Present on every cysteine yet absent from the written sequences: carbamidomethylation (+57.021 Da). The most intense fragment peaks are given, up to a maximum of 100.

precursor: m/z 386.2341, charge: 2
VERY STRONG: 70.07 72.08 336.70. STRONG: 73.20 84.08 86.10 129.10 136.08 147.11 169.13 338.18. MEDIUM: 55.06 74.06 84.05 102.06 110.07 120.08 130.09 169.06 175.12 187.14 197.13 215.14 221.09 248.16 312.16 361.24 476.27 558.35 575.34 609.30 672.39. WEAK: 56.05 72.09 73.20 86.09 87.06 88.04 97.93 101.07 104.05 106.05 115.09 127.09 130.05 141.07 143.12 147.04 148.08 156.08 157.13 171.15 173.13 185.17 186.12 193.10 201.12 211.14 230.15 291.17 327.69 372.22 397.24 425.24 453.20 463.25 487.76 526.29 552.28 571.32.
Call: VPVDITK, confident, 99%
Cleavages seen: 6 of 6
Measured neutral mass: 770.454 Da
Marked peaks:
  72.08 Imm-V
  336.70 y6++
  70.07 Imm-P
  86.10 Imm-L/I
  169.13 a2
  129.10 y1-H2O
  147.11 y1
  84.08 Imm-K-NH3
  187.14 int(IT-CO)
  575.34 y5
  476.27 y4
  672.39 y6
  197.13 b2
  312.16 int(PVD)
  130.09 y1-NH3
  248.16 y2
  74.06 Imm-T
  215.14 int(IT)
  361.24 y3
  425.24 int(PVDI)
  88.04 Imm-D
  327.69 y6-H2O++
  230.15 y2-H2O

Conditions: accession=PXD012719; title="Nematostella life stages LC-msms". This sample is of Nematostella vectensis origin. Digestion: trypsin. Spectra were recorded on Q Exactive using HCD fragmentation.